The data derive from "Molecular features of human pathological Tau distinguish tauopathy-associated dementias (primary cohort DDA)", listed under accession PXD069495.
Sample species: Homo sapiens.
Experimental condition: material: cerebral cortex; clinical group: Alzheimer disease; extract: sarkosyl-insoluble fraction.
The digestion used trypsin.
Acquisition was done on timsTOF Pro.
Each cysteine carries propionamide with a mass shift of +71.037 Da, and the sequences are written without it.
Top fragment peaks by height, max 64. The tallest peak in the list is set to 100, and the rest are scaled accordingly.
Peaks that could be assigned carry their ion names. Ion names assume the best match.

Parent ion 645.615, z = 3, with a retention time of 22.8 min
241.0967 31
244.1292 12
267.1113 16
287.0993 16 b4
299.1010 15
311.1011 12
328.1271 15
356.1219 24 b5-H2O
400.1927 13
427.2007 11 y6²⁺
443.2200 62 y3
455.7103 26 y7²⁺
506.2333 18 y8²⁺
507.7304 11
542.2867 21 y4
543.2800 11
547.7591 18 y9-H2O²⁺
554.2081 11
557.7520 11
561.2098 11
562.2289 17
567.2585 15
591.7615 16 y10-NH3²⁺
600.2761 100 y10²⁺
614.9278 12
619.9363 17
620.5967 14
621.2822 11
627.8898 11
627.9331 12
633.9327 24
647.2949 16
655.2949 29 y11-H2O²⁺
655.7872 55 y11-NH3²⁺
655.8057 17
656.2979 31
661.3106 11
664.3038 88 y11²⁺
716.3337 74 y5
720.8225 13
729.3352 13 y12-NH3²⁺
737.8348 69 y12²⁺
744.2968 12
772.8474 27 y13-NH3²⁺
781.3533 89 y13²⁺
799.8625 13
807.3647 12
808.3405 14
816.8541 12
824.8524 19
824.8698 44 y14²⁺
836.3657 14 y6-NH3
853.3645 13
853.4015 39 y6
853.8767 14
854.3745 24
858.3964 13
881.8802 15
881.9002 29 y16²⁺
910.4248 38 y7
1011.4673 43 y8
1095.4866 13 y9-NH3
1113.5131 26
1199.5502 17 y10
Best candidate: GDGGSSFQSTTGHCVHMR (99%)
Modified residues: only the fixed ones
Formula: C77H119N27O28S2
Bonds covered: 12 of 17
Species: Homo sapiens
Cleavage: one end was not made by the enzyme